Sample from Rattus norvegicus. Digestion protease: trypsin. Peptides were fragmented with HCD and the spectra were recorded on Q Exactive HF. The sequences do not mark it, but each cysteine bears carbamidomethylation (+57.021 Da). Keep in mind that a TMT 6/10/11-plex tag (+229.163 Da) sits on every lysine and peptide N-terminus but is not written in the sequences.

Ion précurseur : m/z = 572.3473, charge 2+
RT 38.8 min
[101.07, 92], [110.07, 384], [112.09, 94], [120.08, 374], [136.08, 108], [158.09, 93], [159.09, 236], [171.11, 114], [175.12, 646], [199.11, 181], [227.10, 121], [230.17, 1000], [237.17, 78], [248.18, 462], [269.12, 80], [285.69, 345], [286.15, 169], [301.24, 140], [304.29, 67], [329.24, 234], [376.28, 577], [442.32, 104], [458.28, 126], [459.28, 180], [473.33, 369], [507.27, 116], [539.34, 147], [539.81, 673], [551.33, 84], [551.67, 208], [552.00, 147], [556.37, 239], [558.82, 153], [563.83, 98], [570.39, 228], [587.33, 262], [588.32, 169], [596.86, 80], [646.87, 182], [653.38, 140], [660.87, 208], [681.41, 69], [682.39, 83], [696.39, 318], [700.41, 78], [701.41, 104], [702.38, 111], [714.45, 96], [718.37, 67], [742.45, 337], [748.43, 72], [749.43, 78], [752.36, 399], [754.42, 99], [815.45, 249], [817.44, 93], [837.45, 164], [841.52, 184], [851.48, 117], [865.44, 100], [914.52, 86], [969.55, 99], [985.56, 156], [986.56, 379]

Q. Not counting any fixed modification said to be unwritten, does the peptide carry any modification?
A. None to report.

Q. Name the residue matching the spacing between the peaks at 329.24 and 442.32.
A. The peaks are 113.08 apart, matching leucine or isoleucine (L/I) with residue mass 113.08.

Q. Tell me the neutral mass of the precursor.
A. It is 1142.680 Da, since (m/z − 1.00728) × 2 gives that value.

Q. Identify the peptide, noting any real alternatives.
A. VINWVQR, probability 0.99

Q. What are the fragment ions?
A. [(230.17, "intact tag"), (175.12, "y1+"), (742.45, "b4+"), (815.45, "y6+"), (556.37, "b3+"), (159.09, "immonium W"), (329.24, "b1+"), (841.52, "b5+"), (588.32, "y4+"), (286.15, "y2-NH3+"), (539.34, "b3-NH3+"), (301.24, "a1+"), (702.38, "y5+"), (442.32, "b2+"), (563.83, "prec-NH3++"), (714.45, "a4+"), (112.09, "immonium R-NH3"), (158.09, "y1-NH3+"), (101.07, "immonium Q")]

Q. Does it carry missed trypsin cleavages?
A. Missed sites: 0.